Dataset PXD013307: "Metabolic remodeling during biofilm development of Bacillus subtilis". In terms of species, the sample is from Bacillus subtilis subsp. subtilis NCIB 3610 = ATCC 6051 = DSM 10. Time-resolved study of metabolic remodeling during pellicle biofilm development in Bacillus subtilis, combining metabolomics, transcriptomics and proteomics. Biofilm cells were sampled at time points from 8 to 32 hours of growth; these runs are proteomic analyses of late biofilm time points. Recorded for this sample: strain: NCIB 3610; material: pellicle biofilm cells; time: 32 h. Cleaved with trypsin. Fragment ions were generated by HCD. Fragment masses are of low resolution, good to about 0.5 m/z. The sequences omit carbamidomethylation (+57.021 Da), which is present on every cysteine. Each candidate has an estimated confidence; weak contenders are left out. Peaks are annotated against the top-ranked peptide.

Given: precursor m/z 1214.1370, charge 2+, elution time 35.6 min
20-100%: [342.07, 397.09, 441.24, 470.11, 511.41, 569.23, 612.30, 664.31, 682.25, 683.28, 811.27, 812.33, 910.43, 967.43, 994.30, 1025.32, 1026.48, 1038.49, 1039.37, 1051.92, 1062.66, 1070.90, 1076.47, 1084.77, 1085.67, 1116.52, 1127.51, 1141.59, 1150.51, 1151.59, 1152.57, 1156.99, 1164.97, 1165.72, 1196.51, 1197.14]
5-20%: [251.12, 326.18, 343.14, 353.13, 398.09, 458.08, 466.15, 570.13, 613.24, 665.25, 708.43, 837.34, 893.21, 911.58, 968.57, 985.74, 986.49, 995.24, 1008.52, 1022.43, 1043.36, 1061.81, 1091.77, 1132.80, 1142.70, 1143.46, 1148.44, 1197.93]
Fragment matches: b7 at 811.27; y17++ at 994.30; y9 at 1038.49; y3 at 397.09; b5 at 569.23; b6 at 682.25; y9 isotope at 1039.37; b8 at 910.43; b4 at 441.24; y5 at 612.30; b9 at 1025.32; b19++ at 1084.77; y4 at 511.41; y10 at 1151.59; b6-H2O at 664.31; y10 isotope at 1152.57; y8 at 967.43; b7 isotope at 812.33; b5 isotope at 570.13; b8 isotope at 911.58; b8-NH3 at 893.21; y5 isotope at 613.24; b3 at 326.18; y6-NH3 at 708.43; y3 isotope at 398.09; b9-NH3 at 1008.52
ID: VPEDKIEVDNHIANQITNHIK (confidence 0.99)
Mods: none
Mass error: +1.7 ppm
Cleavages seen: 14 of 20
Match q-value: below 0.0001
Protein match: Uncharacterized protein YqaP (yqaP, P45913)
Taxon: Bacillus subtilis
Observed mass: 2426.259 Da
Stretches of unproven order: V1-E3, N10-H11, N14-I16, I20-K21